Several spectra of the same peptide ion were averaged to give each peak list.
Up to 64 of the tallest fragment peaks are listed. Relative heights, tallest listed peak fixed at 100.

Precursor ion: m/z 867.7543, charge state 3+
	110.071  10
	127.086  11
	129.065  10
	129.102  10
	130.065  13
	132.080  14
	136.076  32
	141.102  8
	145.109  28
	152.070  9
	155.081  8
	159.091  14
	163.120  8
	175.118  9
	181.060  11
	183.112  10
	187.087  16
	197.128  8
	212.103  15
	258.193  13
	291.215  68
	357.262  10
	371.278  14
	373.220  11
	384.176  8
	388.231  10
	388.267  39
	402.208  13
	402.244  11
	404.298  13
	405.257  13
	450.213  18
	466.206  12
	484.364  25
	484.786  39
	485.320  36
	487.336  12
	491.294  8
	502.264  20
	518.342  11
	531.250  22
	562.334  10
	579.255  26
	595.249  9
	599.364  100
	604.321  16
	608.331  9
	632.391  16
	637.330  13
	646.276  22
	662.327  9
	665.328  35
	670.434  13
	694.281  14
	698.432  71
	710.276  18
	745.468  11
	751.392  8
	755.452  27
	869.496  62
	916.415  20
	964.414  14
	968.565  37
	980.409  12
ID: (+144.10)-IVQNVGNVFQQSYGNVDESM(+15.99)GR [confident]
Bonds covered: 13 of 21
Fragment ions: 599.36 b(4)+; 698.43 b(5)+; 869.50 b(7)+; 968.57 b(8)+; 485.32 b(3)+; 136.08 imm(Y); 145.11 intact tag; 755.45 b(6)+; 531.25 y(5)-CH4SO+; 646.28 y(6)-CH4SO+; 916.42 y(9)-CH4SO+; 710.28 y(6)+; 402.21 y(4)-CH4SO+; 670.43 a(5)+; 258.19 b(1)+; 466.21 y(4)+; 980.41 y(9)+; 357.26 b(2)+; 175.12 y(1)+; 595.25 y(5)+

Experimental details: The sample analysed here came from Plasmodium falciparum. Ions fragmented via HCD.